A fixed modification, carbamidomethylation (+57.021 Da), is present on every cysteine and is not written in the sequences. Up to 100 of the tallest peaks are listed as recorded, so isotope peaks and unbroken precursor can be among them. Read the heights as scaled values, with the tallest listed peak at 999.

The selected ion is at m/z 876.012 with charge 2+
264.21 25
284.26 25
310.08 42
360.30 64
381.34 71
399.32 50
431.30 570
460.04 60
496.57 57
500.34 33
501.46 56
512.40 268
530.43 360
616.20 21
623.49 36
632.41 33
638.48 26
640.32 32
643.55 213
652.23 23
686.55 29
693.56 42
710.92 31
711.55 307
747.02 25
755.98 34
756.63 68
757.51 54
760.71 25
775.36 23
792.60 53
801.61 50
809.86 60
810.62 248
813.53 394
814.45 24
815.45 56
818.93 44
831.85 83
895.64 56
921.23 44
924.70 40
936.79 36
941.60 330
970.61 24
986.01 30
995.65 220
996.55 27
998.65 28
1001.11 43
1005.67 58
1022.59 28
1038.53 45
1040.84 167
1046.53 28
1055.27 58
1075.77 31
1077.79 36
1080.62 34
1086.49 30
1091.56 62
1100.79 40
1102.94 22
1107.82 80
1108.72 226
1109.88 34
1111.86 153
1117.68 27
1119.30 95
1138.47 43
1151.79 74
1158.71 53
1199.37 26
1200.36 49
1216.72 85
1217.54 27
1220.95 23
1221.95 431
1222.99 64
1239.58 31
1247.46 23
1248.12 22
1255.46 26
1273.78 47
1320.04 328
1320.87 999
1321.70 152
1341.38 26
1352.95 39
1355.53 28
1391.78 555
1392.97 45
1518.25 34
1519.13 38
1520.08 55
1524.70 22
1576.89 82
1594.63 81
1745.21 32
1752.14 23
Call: [+27.9949]-VLSALQAVQGLLVAQGR - 90%
Formula: C77H135N23O23 | Theoretical neutral mass: 1750.0101 Da | Intensity explained: 68% | Bonds covered: 13 of 16 | Protein's organism: Homo sapiens | Observed mass: 1750.009 Da
Peak labels: 360.30 = y3, 381.34 = b4-H2O, 399.32 = b4, 431.30 = y4, 512.40 = b5, 530.43 = y5, 623.49 = b6-NH3, 640.32 = b6, 643.55 = y6, 693.56 = b7-H2O, 711.55 = b7, 756.63 = y7, 792.60 = b8-H2O, 810.62 = b8, 813.53 = y8, 814.45 = y8 isotope, 924.70 = y9-NH3, 941.60 = y9, 995.65 = b10, 996.55 = b10 isotope, 1040.84 = y10, 1108.72 = b11, 1109.88 = b11 isotope, 1111.86 = y11, 1221.95 = b12, 1222.99 = b12 isotope, 1320.87 = b13, 1321.70 = b13 isotope, 1352.95 = y13, 1391.78 = b14, 1392.97 = b14 isotope, 1520.08 = b15, 1576.89 = b16

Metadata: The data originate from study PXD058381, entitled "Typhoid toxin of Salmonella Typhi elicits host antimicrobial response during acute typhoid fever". The material is from Homo sapiens. Sample details: material: blood plasma, immunodepleted of 14 abundant proteins. Proteins were proteolysed with trypsin. These are CID spectra acquired on LTQ Orbitrap Elite. Expect fragment mass errors of up to 0.5 m/z.